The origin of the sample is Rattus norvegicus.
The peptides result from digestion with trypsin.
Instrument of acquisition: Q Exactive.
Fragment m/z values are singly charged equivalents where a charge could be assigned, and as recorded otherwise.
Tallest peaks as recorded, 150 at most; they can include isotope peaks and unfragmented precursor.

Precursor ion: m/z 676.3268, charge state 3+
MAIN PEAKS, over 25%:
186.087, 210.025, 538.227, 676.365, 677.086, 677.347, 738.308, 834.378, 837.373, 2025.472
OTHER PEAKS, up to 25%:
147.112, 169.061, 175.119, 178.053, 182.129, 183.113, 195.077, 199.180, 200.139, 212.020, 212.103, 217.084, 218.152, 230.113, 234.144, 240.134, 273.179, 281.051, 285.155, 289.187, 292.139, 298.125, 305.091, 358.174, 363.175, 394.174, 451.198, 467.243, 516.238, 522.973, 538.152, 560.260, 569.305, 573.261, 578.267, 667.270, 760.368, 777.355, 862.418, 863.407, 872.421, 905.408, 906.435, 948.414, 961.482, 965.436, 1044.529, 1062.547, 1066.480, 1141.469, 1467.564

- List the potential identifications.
  GQVPGHASQVTQVAESGC(cam)SK
Estimated confidence: 0.99

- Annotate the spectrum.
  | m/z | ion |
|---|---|
| 147.112 | y1 |
| 169.061 | b2-NH3 |
| 186.087 | b2 |
| 212.103 | int. TQ-H2O |
| 230.113 | int. TQ |
| 234.144 | y2 |
| 285.155 | b3 |
| 292.139 | int. PGH |
| 305.091 | int. SGC(cam) |
| 363.175 | int. PGHA |
| 394.174 | y3 |
| 451.198 | y4 |
| 538.227 | y5 |
| 578.267 | int. PGHASQ |
| 667.270 | y6 |
| 738.308 | y7 |
| 837.373 | y8 |
| 862.418 | b9 |
| 948.414 | y9-NH3 |
| 961.482 | b10 |
| 965.436 | y9 |
| 1044.529 | b11-H2O |
| 1066.480 | y10 |